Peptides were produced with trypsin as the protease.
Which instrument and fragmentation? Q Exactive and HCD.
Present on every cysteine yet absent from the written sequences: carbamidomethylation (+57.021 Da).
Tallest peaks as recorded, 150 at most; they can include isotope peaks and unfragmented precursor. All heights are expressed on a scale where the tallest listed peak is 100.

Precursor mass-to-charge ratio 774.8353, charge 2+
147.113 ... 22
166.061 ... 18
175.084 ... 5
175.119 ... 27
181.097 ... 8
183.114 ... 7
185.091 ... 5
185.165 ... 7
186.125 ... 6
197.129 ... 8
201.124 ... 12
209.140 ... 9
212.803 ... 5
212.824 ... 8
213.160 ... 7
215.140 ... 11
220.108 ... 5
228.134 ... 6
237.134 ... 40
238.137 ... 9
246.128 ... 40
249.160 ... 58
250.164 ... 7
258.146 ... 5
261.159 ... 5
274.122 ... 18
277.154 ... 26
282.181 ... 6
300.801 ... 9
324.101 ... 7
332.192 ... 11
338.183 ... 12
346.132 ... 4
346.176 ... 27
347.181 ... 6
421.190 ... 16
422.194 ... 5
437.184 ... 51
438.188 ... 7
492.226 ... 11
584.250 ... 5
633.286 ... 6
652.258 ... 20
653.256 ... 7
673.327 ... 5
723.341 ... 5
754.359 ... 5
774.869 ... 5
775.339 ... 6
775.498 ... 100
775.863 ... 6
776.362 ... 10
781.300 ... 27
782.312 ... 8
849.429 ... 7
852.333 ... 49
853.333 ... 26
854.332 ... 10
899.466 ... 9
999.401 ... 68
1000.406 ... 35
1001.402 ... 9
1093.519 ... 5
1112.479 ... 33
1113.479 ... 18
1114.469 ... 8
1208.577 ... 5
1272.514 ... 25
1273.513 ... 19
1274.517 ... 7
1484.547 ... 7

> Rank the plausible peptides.
LYCLFAECCGQK
Certainty: very strong
Other possibilities: none in contention

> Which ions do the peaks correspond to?
147.11 (y1), 246.13 (CL-CO internal), 249.16 (a2), 250.16 (a2 M+1), 258.15 (y2-NH3), 261.16 (LF internal), 274.12 (CL internal), 277.15 (b2), 324.10 (YC internal), 332.19 (y3), 421.19 (CLF internal), 422.19 (CLF internal M+1), 437.18 (b3), 438.19 (b3 M+1), 492.23 (y4), 584.25 (YCLF internal), 652.26 (y5), 653.26 (y5 M+1), 781.30 (y6), 852.33 (y7), 853.33 (y7 M+1), 854.33 (y7 M+2), 999.40 (y8), 1000.41 (y8 M+1), 1001.40 (y8 M+2), 1112.48 (y9), 1113.48 (y9 M+1), 1272.51 (y10), 1273.51 (y10 M+1), 1274.52 (y10 M+2)

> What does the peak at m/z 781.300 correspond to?
At m/z 781.300 the ion is y6, which denotes the last 6 residues (ECCGQK), charge 1+.

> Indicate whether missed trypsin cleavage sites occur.
No, none.

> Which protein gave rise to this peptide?
Torsin-1A (Tor1a, Q68G38), residues 43 to 54.